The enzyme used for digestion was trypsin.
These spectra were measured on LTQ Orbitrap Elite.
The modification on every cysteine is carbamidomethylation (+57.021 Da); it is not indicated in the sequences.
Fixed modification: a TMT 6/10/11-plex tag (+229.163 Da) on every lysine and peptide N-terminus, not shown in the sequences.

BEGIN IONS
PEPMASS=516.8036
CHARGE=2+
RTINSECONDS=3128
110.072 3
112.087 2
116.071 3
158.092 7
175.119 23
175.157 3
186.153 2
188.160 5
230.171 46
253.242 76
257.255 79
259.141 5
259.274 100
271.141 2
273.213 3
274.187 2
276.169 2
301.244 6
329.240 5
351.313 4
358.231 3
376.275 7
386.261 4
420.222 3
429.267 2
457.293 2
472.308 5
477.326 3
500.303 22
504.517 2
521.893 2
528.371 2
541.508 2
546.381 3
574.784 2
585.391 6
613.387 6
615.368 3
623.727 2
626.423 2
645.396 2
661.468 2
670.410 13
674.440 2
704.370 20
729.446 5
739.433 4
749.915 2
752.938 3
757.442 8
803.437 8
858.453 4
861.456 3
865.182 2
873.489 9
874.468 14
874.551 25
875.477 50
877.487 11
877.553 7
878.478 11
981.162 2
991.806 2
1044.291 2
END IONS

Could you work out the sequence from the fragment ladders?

For the precursor at m/z 516.8036 in charge state 2+, the neutral mass is 1031.593 Da.

y series, C-terminal end first, starting from the mass of water plus a proton (19.018):
y1 175.119: +156.101 = R
y2 276.169: +101.050 = T
y4 420.222: +144.053 = possibly G + S (order not shown)
y ion 704.370: +284.148 = possibly Q + R (order not shown)
MH+ minus the last y ion: 328.23 = V with the terminal +229.16

From a start of one proton (1.007), the b ions read from the N-terminal end:
b1 329.240: +328.233 = V with the terminal +229.16
b2 386.261: +57.021 = G
b3 500.303: +114.042 = N
b4 613.387: +113.084 = L/I
b5 670.410: +57.023 = G
b6 757.442: +87.032 = S
Difference between MH+ less water and the last b ion: 257.15 = possibly R + T (order not shown)

The peptide comes out as VGNIGSTR, calculated mass 1031.593 Da. Telling L from I takes more than these masses.

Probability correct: 99%
Peak labels:
* 112.087 = imm R-NH3
* 158.092 = y1-NH3
* 175.119 = y1
* 230.171 = cleaved tag
* 259.141 = y2-NH3
* 276.169 = y2
* 301.244 = a1
* 329.240 = b1
* 386.261 = b2
* 420.222 = y4
* 472.308 = a3
* 500.303 = b3
* 585.391 = a4
* 613.387 = b4
* 670.410 = b5
* 704.370 = y7
* 729.446 = a6
* 739.433 = b6-H2O
* 757.442 = b6